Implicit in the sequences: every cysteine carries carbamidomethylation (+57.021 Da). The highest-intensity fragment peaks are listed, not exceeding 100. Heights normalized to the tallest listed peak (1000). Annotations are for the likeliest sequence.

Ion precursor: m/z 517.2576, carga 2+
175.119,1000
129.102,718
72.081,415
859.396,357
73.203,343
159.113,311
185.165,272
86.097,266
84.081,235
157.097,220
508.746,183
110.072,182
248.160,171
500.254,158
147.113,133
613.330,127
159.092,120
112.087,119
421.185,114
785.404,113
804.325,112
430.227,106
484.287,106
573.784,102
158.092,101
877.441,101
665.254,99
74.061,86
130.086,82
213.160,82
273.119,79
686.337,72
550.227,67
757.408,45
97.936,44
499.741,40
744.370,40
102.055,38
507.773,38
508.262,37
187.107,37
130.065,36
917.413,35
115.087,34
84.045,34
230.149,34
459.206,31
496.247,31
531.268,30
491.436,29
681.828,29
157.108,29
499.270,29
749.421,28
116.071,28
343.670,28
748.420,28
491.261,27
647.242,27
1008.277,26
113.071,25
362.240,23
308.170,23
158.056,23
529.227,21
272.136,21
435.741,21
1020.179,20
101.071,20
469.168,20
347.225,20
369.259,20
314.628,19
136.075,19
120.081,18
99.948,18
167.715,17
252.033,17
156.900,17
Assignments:
175.12 → y1+
421.19 → y3+
550.23 → y4+
665.25 → y5+
213.16 → b2+
369.26 → b3+
484.29 → b4+
613.33 → b5+
744.37 → b6+
859.40 → b7+
157.11 → y1-H2O+
158.09 → y1-NH3+
272.14 → y2-H2O+
273.12 → y2-NH3+
647.24 → y5-H2O+
804.33 → y6-NH3+
917.41 → y7-NH3+
459.21 → y7-NH3++
185.17 → a2+
508.75 → precursor-NH3++
72.08 → V immonium
84.05 → E-H2O immonium
86.10 → L/I immonium
102.06 → E immonium
112.09 → R-NH3 immonium
Rank 1: VIRDEMDR
Assignment confidence: 99%
Cleavages seen: 6 of 7; Protein match: Uncharacterized protein (NEMVEDRAFT_v1g246312, A7SN52); Observed mass: 1032.501 Da

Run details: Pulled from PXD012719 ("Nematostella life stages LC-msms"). The specimen is from Nematostella vectensis. The digestion used trypsin. Instrument and fragmentation method: Q Exactive, HCD.